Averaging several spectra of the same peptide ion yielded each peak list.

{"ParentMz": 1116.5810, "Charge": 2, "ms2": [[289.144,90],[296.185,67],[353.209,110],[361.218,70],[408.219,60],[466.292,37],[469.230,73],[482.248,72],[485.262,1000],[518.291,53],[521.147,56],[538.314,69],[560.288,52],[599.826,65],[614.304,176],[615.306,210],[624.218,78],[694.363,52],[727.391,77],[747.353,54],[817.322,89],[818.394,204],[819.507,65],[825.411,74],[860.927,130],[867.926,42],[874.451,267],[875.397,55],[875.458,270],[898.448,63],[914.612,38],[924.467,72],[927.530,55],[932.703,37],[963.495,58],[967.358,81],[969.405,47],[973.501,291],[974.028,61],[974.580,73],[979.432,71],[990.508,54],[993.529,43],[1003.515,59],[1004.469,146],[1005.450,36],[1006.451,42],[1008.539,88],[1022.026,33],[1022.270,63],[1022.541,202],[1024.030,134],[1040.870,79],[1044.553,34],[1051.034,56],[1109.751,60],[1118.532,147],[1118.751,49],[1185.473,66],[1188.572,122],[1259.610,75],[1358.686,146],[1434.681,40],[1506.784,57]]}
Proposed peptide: KLFEDNAGEIAAVFLEPVVGN
Estimated confidence: high, 99%
Modified residues: none
Intensity explained: 53%
Bonds covered: 13 of 20
Order not shown by the fragments: K1-E4, D5-N6, I10-A11, P17-V18, G20-N21
Explained peaks:
- 289.14: y3
- 353.21: PVVG internal
- 485.26: y5
- 518.29: b4
- 614.30: y6
- 615.31: b5-H2O
- 727.39: y7
- 747.35: b6
- 818.39: b7
- 874.45: y8
- 875.40: b8
- 875.46: y8+i
- 963.50: b18-H2O^2
- 973.50: y9
- 1004.47: b9
- 1022.03: b19^2
- 1044.55: y10
- 1188.57: b11
- 1259.61: b12
- 1358.69: b13

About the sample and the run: The sample derives from Zea mays. Fragmentation type: CID.